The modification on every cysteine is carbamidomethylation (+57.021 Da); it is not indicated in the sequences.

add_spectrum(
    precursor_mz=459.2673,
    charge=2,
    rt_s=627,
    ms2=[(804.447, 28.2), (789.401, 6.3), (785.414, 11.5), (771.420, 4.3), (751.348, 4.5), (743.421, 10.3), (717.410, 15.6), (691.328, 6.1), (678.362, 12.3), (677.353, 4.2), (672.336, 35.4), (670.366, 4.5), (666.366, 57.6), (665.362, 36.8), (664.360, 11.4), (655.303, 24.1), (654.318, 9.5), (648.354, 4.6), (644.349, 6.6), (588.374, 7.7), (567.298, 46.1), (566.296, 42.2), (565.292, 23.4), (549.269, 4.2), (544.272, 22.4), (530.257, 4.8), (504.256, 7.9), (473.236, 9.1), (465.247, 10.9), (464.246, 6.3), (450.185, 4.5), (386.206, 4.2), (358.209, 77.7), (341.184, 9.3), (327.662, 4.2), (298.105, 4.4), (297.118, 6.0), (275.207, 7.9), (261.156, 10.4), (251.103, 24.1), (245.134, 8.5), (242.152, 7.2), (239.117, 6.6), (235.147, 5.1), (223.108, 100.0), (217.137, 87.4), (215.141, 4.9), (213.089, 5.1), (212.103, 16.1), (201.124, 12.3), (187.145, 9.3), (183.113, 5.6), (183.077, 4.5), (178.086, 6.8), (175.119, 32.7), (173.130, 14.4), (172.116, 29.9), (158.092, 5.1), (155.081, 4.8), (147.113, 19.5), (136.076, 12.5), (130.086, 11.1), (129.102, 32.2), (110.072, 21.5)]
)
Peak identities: 147.113 [y1 +K], 275.207 [y2 +K], 588.374 [y5 +AEL], 717.410 [y6 +E], 804.447 [y7 +S], 201.124 [b2 +LS], 771.420 [b7], 129.102 [y1-H2O], 130.086 [y1-NH3], 183.113 [b2-H2O], 173.130 [a2]
Proposed peptide: LSEAELKK - 90%
Elemental formula: C40H72N10O14
Mass error: -3.2 ppm
Matched intensity: 15%
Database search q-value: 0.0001
Protein match: CALML5 protein (CALML5, A4IFQ6)
Location: 44-51
Species: Bos taurus
Neutral mass: 916.520 Da
Order taken from the database: A4-L6
Likely co-fragmented peptide: MLQADPNK (2+), giving 245.134 [b2], 261.156 [y2], 358.209 [y3], 473.236 [y4], 544.272 [y5], 672.336 [y6], 785.414 [y7]

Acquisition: The sample is from Bos taurus. The proteins had been digested by trypsin. The instrument in this experiment was Q Exactive HF; ions were fragmented by HCD.